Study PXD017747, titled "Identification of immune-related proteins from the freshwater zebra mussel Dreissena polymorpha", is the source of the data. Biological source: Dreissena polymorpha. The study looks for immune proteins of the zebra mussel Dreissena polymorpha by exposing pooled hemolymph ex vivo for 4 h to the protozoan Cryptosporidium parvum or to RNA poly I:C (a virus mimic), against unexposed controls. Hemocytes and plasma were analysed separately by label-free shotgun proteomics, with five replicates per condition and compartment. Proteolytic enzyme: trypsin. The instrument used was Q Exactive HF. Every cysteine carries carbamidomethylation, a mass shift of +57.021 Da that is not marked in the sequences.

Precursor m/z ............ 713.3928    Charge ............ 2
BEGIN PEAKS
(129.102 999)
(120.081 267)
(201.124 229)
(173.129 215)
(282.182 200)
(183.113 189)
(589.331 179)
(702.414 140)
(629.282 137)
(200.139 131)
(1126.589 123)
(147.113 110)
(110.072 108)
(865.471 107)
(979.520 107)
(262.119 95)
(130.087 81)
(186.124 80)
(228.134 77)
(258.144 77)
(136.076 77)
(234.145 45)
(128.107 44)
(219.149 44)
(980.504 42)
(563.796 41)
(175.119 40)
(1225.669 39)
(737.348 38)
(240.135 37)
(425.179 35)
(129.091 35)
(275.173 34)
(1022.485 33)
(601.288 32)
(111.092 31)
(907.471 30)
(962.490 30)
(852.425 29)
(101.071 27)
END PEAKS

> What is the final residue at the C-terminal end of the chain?
Lysine [K].

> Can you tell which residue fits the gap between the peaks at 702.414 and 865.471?
That is a gap of 163.057, so it matches tyrosine (Y) (residue mass 163.063).

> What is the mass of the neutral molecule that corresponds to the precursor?
It is 1424.771 Da, since (m/z − 1.00728) × 2 gives that value.

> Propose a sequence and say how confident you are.
VTVFNYLGKEQK
Match confidence: 0.99

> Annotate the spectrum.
[(101.071, "Q immonium"), (120.081, "F immonium"), (129.102, "y1-H2O"), (130.087, "y1-NH3"), (136.076, "Y immonium"), (147.113, "y1"), (173.129, "a2"), (183.113, "b2-H2O"), (186.124, "internal GK"), (201.124, "b2"), (258.144, "y2-NH3"), (262.119, "internal FN"), (275.173, "y2"), (282.182, "b3-H2O"), (425.179, "internal FNY"), (563.796, "y9²⁺"), (589.331, "y5"), (702.414, "y6"), (865.471, "y7"), (962.490, "y8-NH3"), (979.520, "y8"), (1126.589, "y9"), (1225.669, "y10")]

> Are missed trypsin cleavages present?
The number of missed sites is 1: after K9.